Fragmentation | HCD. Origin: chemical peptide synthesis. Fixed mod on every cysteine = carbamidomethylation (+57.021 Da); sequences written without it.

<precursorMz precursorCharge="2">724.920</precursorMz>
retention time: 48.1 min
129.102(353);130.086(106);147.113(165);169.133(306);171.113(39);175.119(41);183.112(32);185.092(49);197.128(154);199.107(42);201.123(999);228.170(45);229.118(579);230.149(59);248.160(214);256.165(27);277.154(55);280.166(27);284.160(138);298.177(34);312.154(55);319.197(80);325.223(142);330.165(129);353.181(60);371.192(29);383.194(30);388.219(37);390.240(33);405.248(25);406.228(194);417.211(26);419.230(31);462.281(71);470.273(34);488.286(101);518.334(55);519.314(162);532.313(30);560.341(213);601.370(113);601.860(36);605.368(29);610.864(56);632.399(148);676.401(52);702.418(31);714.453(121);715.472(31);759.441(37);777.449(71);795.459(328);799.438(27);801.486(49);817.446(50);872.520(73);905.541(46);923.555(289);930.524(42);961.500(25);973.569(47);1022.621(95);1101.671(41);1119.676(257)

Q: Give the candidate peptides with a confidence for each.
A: DLTPVKYLLSATK, probability 0.99

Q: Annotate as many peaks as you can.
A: 147.113 = y1 | 248.160 = y2 | 319.197 = y3 | 406.228 = y4 | 519.314 = y5 | 632.399 = y6 | 795.459 = y7 | 923.555 = y8 | 462.281 = y8 2+ | 1022.621 = y9 | 1119.676 = y10 | 560.341 = y10 2+ | 610.864 = y11 2+ | 229.118 = b2 | 330.165 = b3 | 817.446 = b7 | 930.524 = b8 | 129.102 = y1-H2O | 130.086 = y1-NH3 | 230.149 = y2-H2O | 388.219 = y4-H2O | 777.449 = y7-H2O | 905.541 = y8-H2O | 1101.671 = y10-H2O | 601.860 = y11-H2O 2+ | 312.154 = b3-H2O | 799.438 = b7-H2O | 201.123 = a2 | 169.133 = int(PV-CO) | 171.113 = int(TP-CO) | 197.128 = int(PV) | 199.107 = int(TP) | 228.170 = int(VK) | 277.154 = int(YL) | 280.166 = int(TPV-H2O) | 298.177 = int(TPV) | 325.223 = int(PVK) | 390.240 = int(YLL) | 405.248 = int(KYL) | 488.286 = int(PVKY) | 518.334 = int(KYLL) | 601.370 = int(PVKYL) | 714.453 = int(PVKYLL)

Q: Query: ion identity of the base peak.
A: Ion: a2. m/z: 201.123. Corresponds to the first 2 residues (DL), charge 1+, minus CO.